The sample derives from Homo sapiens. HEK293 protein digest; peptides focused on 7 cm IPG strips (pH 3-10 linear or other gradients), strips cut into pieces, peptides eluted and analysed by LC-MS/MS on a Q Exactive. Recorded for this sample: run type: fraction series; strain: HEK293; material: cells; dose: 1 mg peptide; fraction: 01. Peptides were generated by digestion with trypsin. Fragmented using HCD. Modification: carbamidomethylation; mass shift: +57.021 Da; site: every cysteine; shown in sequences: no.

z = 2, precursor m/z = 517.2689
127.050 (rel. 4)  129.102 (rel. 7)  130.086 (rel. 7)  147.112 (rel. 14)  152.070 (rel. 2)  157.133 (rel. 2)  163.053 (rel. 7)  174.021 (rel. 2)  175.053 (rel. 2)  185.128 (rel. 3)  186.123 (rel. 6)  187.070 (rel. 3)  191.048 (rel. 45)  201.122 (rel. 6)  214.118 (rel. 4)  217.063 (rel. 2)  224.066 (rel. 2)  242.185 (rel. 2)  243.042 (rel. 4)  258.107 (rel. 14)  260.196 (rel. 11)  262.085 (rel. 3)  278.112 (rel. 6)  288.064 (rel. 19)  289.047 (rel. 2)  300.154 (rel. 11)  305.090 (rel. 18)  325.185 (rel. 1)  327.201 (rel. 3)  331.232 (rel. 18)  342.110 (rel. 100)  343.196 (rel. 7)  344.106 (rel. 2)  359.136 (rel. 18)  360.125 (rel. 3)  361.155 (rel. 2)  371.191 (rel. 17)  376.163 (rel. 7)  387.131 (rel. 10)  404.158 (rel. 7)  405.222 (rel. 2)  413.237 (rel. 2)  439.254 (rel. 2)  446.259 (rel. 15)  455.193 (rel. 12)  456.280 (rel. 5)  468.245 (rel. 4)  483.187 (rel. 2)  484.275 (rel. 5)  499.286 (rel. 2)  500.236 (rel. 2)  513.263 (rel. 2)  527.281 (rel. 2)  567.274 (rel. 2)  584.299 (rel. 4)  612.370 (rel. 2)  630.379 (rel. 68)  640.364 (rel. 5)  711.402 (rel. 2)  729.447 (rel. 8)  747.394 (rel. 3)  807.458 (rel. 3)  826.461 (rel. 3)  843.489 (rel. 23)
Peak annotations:
y1-H2O 129.10
y1-NH3 130.09
y1 147.11
internal LA-CO 157.13
a1 163.05
internal LA 185.13
internal NV-CO 186.12
internal AD 187.07
b1 191.05
internal NV 214.12
y2-H2O 242.19
internal ADA 258.11
y2 260.20
b2-NH3 288.06
internal LAD 300.15
b2 305.09
internal NVL 327.20
y3 331.23
internal LADA 371.19
a3 376.16
b3-NH3 387.13
b3 404.16
y4 446.26
y5-H2O 499.29
y6-H2O 612.37
y6 630.38
y7 729.45
y8-NH3 826.46
y8 843.49
Potential peptides:
- (carb)-M(ox)NVLADALK | 0.99
Formula: C43H76N12O15S
Theoretical neutral mass: 1032.5274 Da
Protein: Small ribosomal subunit protein uS8 (RPS15A, P62244)
Location: 4-12
Order not fixed by the main ion series: L4-A5